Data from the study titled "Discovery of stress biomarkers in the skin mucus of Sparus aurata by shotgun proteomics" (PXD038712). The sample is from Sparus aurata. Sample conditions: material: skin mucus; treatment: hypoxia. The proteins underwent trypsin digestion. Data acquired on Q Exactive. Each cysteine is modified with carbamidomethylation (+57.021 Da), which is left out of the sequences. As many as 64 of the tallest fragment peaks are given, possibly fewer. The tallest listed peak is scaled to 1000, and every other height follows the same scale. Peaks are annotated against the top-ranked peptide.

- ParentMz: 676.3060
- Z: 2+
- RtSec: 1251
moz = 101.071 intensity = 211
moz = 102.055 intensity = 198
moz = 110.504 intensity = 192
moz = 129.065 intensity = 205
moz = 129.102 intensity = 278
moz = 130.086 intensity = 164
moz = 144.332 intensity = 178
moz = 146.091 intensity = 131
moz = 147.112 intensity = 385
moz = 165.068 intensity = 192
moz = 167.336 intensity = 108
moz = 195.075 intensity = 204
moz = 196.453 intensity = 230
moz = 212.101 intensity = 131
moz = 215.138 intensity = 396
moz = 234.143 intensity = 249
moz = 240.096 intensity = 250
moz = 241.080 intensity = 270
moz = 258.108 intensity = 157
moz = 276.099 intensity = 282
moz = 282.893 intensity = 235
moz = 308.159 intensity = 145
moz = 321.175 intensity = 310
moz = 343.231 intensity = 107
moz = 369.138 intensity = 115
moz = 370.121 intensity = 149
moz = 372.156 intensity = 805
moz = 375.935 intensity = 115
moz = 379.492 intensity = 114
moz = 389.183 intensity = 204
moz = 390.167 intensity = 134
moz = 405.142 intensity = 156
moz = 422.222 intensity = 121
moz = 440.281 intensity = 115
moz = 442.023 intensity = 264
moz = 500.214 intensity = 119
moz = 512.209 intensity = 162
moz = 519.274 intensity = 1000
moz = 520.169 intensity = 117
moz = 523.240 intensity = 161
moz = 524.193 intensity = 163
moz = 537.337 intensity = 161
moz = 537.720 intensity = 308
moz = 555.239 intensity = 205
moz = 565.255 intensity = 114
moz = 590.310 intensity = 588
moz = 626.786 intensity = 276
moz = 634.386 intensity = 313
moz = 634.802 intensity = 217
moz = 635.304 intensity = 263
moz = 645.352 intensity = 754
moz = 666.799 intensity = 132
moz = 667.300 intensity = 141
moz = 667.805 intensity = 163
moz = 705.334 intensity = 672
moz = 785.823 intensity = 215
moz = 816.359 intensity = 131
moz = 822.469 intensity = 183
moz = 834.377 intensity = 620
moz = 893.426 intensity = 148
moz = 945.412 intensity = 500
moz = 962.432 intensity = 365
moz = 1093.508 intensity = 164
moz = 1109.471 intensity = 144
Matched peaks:
  147.112 y1
  234.143 y2
  321.175 y3
  422.222 y4
  519.274 y5
  590.310 y6
  705.334 y7
  834.377 y8
  962.432 y9
  1109.471 y10
  555.239 y10++
  390.167 b3
  129.102 y1-H2O
  130.086 y1-NH3
  945.412 y9-NH3
  523.240 y10-CH4SO++
  372.156 b3-H2O
  500.214 b4-H2O
  102.055 a1
  215.138 a2
  667.300 parent-H2O++
  240.096 internal QE-H2O
  258.108 internal QE
  276.099 internal M(ox)Q
  389.183 internal LM(ox)Q
  405.142 internal M(ox)QE
  520.169 internal M(ox)QED
  101.071 imm. Q
  667.805 parent-H2O++ isotope
Leading candidate: ELM(ox)QEDAPTSSK
Match confidence: confident, 99%
Runners-up: none
Molecular formula: C54H90N14O24S
Share of listed intensity explained: 57%
Taxon: Sparus aurata
Residues the ladder does not order: E1-L2